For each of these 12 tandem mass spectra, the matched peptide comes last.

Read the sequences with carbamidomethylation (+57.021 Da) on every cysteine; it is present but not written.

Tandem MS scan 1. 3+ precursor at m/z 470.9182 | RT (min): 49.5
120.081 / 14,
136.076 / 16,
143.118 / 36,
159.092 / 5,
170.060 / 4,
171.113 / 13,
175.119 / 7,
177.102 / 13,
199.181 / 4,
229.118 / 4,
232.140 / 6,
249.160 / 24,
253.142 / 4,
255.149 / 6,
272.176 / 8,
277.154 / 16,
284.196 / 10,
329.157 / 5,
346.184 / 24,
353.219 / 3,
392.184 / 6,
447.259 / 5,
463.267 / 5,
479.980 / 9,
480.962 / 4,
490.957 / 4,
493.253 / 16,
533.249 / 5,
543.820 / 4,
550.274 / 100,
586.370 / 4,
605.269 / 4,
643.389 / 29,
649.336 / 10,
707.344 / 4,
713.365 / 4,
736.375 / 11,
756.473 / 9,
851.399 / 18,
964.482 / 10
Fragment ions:
m/z 175.119: y(1)+
m/z 232.140: y(2)+
m/z 346.184: y(3)+
m/z 493.253: y(4)+
m/z 550.274: y(5)+
m/z 649.336: y(6)+
m/z 736.375: y(7)+
m/z 851.399: y(8)+
m/z 964.482: y(9)+
m/z 171.113: b(2)+
m/z 284.196: b(3)+
m/z 447.259: b(4)+
m/z 329.157: y(3)-NH3+
m/z 533.249: y(5)-NH3+
m/z 143.118: a(2)+
m/z 229.118: internal-ID
m/z 249.160: internal-LY-CO
m/z 277.154: internal-LY
m/z 392.184: internal-YID
m/z 120.081: imm. F
m/z 136.076: imm. Y
Ranked matches: {"GILYIDSVGFNGR": 0.99}

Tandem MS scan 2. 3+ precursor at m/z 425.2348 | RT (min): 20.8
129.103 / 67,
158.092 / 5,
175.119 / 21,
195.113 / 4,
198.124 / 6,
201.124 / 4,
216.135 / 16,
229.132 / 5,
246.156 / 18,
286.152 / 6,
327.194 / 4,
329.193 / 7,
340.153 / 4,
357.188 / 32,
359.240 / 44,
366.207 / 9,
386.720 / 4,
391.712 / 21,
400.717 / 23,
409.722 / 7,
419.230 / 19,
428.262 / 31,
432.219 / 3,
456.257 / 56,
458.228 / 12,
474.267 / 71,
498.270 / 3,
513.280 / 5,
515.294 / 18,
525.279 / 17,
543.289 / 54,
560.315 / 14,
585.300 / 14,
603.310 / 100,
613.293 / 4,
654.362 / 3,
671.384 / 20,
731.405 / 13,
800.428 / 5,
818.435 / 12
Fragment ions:
m/z 175.119: y(1)+
m/z 246.156: y(2)+
m/z 359.240: y(3)+
m/z 474.267: y(4)+
m/z 603.310: y(5)+
m/z 731.405: y(6)+
m/z 366.207: y(6)++
m/z 818.435: y(7)+
m/z 409.722: y(7)++
m/z 286.152: b(2)+
m/z 357.188: b(3)+
m/z 456.257: b(4)+
m/z 543.289: b(5)+
m/z 671.384: b(6)+
m/z 800.428: b(7)+
m/z 400.717: b(7)++
m/z 458.228: b(8)++
m/z 158.092: y(1)-NH3+
m/z 229.132: y(2)-NH3+
m/z 585.300: y(5)-H2O+
m/z 525.279: b(5)-H2O+
m/z 654.362: b(6)-NH3+
m/z 327.194: b(6)-H2O++
m/z 391.712: b(7)-H2O++
m/z 329.193: a(3)+
m/z 428.262: a(4)+
m/z 515.294: a(5)+
m/z 419.230: precursor-H2O+++
m/z 198.124: internal-SK-H2O
m/z 216.135: internal-SK
Ranked matches: {"REAVSKEDLAR": 0.99}

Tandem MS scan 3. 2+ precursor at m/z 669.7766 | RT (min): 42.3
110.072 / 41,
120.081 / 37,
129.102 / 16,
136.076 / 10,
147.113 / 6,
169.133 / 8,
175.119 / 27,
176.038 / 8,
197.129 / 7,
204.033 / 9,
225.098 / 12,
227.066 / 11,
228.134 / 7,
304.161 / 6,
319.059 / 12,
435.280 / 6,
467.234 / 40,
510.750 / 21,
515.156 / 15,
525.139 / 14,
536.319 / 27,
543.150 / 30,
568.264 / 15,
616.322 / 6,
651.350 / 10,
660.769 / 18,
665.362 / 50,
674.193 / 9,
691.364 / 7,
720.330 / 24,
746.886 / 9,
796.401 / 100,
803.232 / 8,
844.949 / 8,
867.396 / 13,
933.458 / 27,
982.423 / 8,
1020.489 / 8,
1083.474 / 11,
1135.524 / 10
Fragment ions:
m/z 175.119: y(1)+
m/z 536.319: y(4)+
m/z 665.362: y(5)+
m/z 796.401: y(6)+
m/z 933.458: y(7)+
m/z 467.234: y(7)++
m/z 1020.489: y(8)+
m/z 510.750: y(8)++
m/z 1135.524: y(9)+
m/z 568.264: y(9)++
m/z 660.769: precursor-H2O++
m/z 225.098: internal-SH
m/z 110.072: imm. H
m/z 120.081: imm. F
Ranked matches: {"[+43.0058]-CDSHMETFLR": 0.90}

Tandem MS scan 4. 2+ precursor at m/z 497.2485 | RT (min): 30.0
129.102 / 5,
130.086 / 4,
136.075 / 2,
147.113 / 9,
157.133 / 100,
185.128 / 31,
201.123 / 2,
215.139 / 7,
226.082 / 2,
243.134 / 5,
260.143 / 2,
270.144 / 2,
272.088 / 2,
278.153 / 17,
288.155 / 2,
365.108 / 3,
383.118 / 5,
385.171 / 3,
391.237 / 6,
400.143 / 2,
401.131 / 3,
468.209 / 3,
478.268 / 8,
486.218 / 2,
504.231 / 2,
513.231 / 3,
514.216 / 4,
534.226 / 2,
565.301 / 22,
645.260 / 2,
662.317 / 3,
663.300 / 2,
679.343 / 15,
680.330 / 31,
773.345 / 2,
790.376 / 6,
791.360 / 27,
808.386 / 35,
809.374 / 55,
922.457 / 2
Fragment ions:
m/z 147.113: y(1)+
m/z 278.153: y(2)+
m/z 391.237: y(3)+
m/z 478.268: y(4)+
m/z 565.301: y(5)+
m/z 680.330: y(6)+
m/z 809.374: y(7)+
m/z 922.457: y(8)+
m/z 185.128: b(2)+
m/z 129.102: y(1)-H2O+
m/z 130.086: y(1)-NH3+
m/z 260.143: y(2)-H2O+
m/z 662.317: y(6)-H2O+
m/z 663.300: y(6)-NH3+
m/z 791.360: y(7)-H2O+
m/z 157.133: a(2)+
m/z 201.123: internal-SL
m/z 215.139: internal-LE-CO
m/z 243.134: internal-LE
m/z 270.144: internal-SSL-H2O
m/z 288.155: internal-SSL
Ranked matches: {"ALEN[+0.9840]SSLMK": 0.98}

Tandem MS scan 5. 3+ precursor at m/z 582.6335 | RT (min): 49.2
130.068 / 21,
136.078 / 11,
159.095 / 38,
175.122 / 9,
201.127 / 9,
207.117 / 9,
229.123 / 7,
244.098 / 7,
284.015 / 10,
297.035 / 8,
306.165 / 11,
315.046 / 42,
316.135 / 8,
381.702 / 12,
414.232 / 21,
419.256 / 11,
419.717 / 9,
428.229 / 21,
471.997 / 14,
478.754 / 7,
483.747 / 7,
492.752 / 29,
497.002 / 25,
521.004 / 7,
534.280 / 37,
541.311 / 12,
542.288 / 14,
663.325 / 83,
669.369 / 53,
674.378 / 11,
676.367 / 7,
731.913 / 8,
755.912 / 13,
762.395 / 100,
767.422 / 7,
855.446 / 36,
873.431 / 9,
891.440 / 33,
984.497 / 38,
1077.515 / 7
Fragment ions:
m/z 175.122: y(1)+
m/z 306.165: y(2)+
m/z 534.280: y(4)+
m/z 663.325: y(5)+
m/z 762.395: y(6)+
m/z 381.702: y(6)++
m/z 891.440: y(7)+
m/z 873.431: y(7)-H2O+
Ranked matches: {"[+43.0058]-TKQRLQGEVEDLMR": 0.90}

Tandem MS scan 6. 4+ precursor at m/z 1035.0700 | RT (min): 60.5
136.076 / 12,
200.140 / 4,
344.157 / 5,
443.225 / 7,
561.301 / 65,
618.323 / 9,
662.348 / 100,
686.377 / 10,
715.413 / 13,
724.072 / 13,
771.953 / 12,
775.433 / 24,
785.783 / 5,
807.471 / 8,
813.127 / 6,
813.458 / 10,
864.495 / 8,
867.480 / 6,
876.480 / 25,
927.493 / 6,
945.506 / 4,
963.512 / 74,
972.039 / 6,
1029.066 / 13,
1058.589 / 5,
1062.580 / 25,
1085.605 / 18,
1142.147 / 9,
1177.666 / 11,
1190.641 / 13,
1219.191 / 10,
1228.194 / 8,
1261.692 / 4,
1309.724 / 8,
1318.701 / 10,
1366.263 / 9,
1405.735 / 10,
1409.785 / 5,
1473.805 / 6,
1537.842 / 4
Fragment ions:
m/z 561.301: y(5)+
m/z 662.348: y(6)+
m/z 775.433: y(7)+
m/z 876.480: y(8)+
m/z 963.512: y(9)+
m/z 1062.580: y(10)+
m/z 1190.641: y(11)+
m/z 1318.701: y(13)+
m/z 1405.735: y(14)+
m/z 927.493: y(18)++
m/z 200.140: b(2)+
m/z 443.225: b(4)+
m/z 715.413: b(13)++
m/z 771.953: b(14)++
m/z 807.471: b(15)++
m/z 864.495: b(16)++
m/z 972.039: b(18)++
m/z 1029.066: b(19)++
m/z 686.377: b(19)+++
m/z 1085.605: b(20)++
m/z 724.072: b(20)+++
m/z 1142.147: b(21)++
m/z 1177.666: b(22)++
m/z 1228.194: b(23)++
m/z 1309.724: b(24)++
m/z 1366.263: b(25)++
m/z 1409.785: b(26)++
m/z 1473.805: b(28)++
m/z 1537.842: b(29)++
m/z 1058.589: b(30)+++
m/z 945.506: y(9)-H2O+
m/z 1219.191: b(23)-H2O++
m/z 344.157: internal-SGAQ
m/z 136.076: imm. Y
Ranked matches: {"AKNEPVDRPPVLLIANSQNILATYLSGAQVSTITPTSTR at M+1": 0.90}

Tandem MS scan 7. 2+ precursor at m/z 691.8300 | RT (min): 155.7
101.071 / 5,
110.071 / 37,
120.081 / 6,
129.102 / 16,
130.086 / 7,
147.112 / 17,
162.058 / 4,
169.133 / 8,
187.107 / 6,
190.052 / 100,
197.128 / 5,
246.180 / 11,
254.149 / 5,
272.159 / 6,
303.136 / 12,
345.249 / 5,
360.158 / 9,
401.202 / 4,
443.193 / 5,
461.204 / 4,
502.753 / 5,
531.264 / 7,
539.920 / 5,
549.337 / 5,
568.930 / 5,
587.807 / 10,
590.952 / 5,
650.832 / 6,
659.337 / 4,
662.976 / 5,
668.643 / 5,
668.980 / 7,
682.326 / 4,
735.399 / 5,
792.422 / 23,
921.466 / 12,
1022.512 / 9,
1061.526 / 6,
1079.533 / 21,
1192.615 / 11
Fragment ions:
m/z 147.112: y(1)+
m/z 246.180: y(2)+
m/z 345.249: y(3)+
m/z 549.337: y(5)+
m/z 735.399: y(7)+
m/z 792.422: y(8)+
m/z 921.466: y(9)+
m/z 1022.512: y(10)+
m/z 1079.533: y(11)+
m/z 1192.615: y(12)+
m/z 129.102: y(1)-H2O+
m/z 130.086: y(1)-NH3+
m/z 502.753: y(10)-H2O++
m/z 1061.526: y(11)-H2O+
m/z 531.264: y(11)-H2O++
m/z 587.807: y(12)-H2O++
m/z 254.149: internal-LGT-H2O
m/z 272.159: internal-LGT
m/z 401.202: internal-LGTE
m/z 120.081: imm. F
Ranked matches: {"[+43.0058]-M[+15.9949]LGTEGGEGFVVK": 0.99}

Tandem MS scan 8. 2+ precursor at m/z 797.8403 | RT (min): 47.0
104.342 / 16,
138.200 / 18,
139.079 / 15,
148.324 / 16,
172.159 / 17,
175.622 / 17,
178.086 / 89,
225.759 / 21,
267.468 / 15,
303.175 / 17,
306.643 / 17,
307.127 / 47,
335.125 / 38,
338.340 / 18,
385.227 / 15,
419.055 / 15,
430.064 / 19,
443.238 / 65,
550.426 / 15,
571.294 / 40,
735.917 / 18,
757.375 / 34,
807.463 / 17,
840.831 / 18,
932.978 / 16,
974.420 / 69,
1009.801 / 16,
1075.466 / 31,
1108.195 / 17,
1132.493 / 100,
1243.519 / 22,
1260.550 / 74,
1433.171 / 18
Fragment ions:
m/z 443.238: y(4)+
m/z 571.294: y(5)+
m/z 757.375: y(6)+
m/z 974.420: y(8)+
m/z 1075.466: y(9)+
m/z 1132.493: y(10)+
m/z 1260.550: y(11)+
m/z 335.125: b(2)+
m/z 1243.519: y(11)-NH3+
m/z 178.086: a(1)+
m/z 307.127: a(2)+
Ranked matches: {"[+42.0106]-YEQGTGCWQGPNR": 0.99}

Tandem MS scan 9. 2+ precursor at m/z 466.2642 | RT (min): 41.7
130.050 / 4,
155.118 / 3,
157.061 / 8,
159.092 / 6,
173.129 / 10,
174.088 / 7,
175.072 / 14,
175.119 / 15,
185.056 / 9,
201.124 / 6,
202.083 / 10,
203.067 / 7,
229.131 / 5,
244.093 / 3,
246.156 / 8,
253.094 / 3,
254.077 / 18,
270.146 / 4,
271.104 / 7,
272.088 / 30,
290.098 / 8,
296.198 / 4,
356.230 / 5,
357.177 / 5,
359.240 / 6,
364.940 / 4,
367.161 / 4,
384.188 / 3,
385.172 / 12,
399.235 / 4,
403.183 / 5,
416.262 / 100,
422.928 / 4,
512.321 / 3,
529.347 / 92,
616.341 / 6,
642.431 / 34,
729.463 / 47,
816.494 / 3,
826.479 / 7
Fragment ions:
m/z 175.119: y(1)+
m/z 246.156: y(2)+
m/z 359.240: y(3)+
m/z 416.262: y(4)+
m/z 529.347: y(5)+
m/z 642.431: y(6)+
m/z 729.463: y(7)+
m/z 816.494: y(8)+
m/z 203.067: b(2)+
m/z 290.098: b(3)+
m/z 403.183: b(4)+
m/z 229.131: y(2)-NH3+
m/z 399.235: y(4)-NH3+
m/z 512.321: y(5)-NH3+
m/z 356.230: y(7)-H2O++
m/z 185.056: b(2)-H2O+
m/z 272.088: b(3)-H2O+
m/z 385.172: b(4)-H2O+
m/z 175.072: a(2)+
m/z 173.129: internal-SL-CO
m/z 201.124: internal-SL
Ranked matches: {"N[+0.9840]SSLLGLAR": 0.99}

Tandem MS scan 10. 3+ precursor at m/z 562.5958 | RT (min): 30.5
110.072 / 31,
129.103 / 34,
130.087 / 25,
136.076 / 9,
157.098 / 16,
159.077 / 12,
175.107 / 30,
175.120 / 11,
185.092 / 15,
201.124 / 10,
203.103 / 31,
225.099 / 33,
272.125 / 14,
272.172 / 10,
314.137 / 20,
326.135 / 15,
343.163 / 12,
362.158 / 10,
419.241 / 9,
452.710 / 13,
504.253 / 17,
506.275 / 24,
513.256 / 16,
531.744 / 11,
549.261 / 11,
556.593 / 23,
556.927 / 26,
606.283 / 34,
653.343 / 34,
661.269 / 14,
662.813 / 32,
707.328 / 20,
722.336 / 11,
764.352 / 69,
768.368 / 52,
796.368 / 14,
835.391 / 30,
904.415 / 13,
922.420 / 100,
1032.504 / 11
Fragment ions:
m/z 175.120: y(1)+
m/z 272.172: y(2)+
m/z 419.241: y(3)+
m/z 506.275: y(4)+
m/z 653.343: y(5)+
m/z 768.368: y(6)+
m/z 513.256: y(8)++
m/z 662.813: y(11)++
m/z 225.099: b(2)+
m/z 362.158: b(3)+
m/z 661.269: b(6)+
m/z 504.253: y(8)-H2O++
m/z 722.336: y(12)-H2O++
m/z 556.593: precursor-H2O+++
m/z 110.072: imm. H
m/z 556.927: precursor-H2O+++ isotope
Ranked matches: {"HSHPSDEKDFSFPR": 0.99}

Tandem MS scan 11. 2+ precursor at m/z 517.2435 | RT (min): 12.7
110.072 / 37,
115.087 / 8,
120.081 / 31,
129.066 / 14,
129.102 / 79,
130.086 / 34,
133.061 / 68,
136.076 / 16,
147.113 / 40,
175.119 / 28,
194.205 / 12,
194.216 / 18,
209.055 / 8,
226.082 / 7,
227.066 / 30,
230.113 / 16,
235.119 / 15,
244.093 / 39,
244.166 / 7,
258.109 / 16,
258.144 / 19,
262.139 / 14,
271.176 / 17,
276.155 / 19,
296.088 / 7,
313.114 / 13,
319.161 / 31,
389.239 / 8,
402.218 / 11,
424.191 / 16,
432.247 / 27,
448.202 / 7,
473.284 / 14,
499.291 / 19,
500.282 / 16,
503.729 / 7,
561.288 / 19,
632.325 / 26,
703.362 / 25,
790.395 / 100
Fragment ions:
m/z 147.113: y(1)+
m/z 262.139: y(2)+
m/z 319.161: y(3)+
m/z 432.247: y(4)+
m/z 561.288: y(5)+
m/z 632.325: y(6)+
m/z 703.362: y(7)+
m/z 790.395: y(8)+
m/z 244.093: b(2)+
m/z 129.102: y(1)-H2O+
m/z 130.086: y(1)-NH3+
m/z 226.082: b(2)-H2O+
m/z 227.066: b(2)-NH3+
m/z 313.114: b(3)-H2O+
m/z 230.113: internal-SAA
Ranked matches: {"DQSAAEIGDK": 0.99}

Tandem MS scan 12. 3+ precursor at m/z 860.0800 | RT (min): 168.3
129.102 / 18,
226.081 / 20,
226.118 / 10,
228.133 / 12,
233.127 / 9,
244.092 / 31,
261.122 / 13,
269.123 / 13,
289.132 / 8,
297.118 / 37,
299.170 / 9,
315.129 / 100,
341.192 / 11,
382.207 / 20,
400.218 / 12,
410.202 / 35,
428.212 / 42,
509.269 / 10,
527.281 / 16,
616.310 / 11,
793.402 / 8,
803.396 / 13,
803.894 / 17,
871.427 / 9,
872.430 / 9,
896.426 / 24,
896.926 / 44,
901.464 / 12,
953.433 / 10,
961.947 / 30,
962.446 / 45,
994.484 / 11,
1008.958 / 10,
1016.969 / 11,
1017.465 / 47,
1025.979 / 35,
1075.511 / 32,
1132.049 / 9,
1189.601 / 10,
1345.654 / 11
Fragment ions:
m/z 341.192: y(3)+
m/z 994.484: y(9)+
m/z 803.396: y(15)++
m/z 896.426: y(17)++
m/z 961.947: y(18)++
m/z 1025.979: y(19)++
m/z 1075.511: y(20)++
m/z 1132.049: y(21)++
m/z 244.092: b(2)+
m/z 315.129: b(3)+
m/z 428.212: b(4)+
m/z 527.281: b(5)+
m/z 129.102: y(1)-H2O+
m/z 953.433: y(18)-NH3++
m/z 1016.969: y(19)-H2O++
m/z 1017.465: y(19)-NH3++
m/z 226.081: b(2)-H2O+
m/z 297.118: b(3)-H2O+
m/z 410.202: b(4)-H2O+
m/z 509.269: b(5)-H2O+
m/z 400.218: a(4)+
m/z 228.133: internal-VQ
m/z 299.170: internal-NAL
m/z 803.894: y(15)++ isotope
m/z 896.926: y(17)++ isotope
m/z 962.446: y(18)++ isotope
Ranked matches: {"ENALVQMADGNQAQLAMSHLNGHK at M+1": 0.90}

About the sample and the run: The sample was taken from Homo sapiens. Enzymatic digestion was performed using trypsin. Fragmentation | HCD.